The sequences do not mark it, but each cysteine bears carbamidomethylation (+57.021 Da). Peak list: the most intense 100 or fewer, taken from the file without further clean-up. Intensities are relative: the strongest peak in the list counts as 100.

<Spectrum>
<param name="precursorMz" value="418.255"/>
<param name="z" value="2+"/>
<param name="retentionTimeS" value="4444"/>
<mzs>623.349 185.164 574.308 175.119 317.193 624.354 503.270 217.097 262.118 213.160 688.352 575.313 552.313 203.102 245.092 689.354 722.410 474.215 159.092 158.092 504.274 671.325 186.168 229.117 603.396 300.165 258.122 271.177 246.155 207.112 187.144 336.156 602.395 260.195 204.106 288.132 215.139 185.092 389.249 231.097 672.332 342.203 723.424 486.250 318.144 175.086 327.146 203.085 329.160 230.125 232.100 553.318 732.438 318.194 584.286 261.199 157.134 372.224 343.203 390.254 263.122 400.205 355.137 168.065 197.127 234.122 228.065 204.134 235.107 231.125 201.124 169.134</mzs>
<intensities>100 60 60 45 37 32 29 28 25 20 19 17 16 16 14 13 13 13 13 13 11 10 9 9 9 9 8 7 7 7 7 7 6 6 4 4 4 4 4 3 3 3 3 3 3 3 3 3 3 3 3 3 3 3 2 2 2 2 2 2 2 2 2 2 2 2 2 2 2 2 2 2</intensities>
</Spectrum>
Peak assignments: y1 = 175.119; y3 = 389.249; y4 = 552.313; y5 = 623.349; b2 = 213.160; y1-NH3 = 158.092; y2-NH3 = 271.177; y3-NH3 = 372.224; a2 = 185.164; int TI-CO = 187.144; int TI-H2O = 197.127; int AY-CO = 207.112; int TI = 215.139; int AY = 235.107; int AYT-H2O = 318.144; int AYT = 336.156; a2 13C = 186.168; y3 13C = 390.254; y4 13C = 553.318; y5 13C = 624.354
First choice: LVAYTIR
Confidence: 99%
Lower-ranked matches: none
PTMs: none
Share of listed intensity explained: 43%
Backbone bonds with an ion: 4 of 6
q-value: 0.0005
Protein's organism: Pseudomonas aeruginosa
Looks chimeric with: FNAWAAR/2 at m/z 418.21, with y2 = 246.155; b2 = 262.118; y3 = 317.193; y4 = 503.270; y5 = 574.308; y6 = 688.352

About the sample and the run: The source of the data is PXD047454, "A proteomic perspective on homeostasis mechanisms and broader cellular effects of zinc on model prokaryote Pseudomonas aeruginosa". Organism of origin: Pseudomonas aeruginosa PAO1. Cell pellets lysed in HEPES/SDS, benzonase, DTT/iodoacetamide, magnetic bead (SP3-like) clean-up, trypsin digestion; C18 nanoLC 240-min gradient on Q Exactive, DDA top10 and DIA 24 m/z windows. The sample: material: cells; medium: M9 minimal medium; time: 16 h (mid-log phase). Proteins were cut into peptides with trypsin. The peptides were measured on Q Exactive.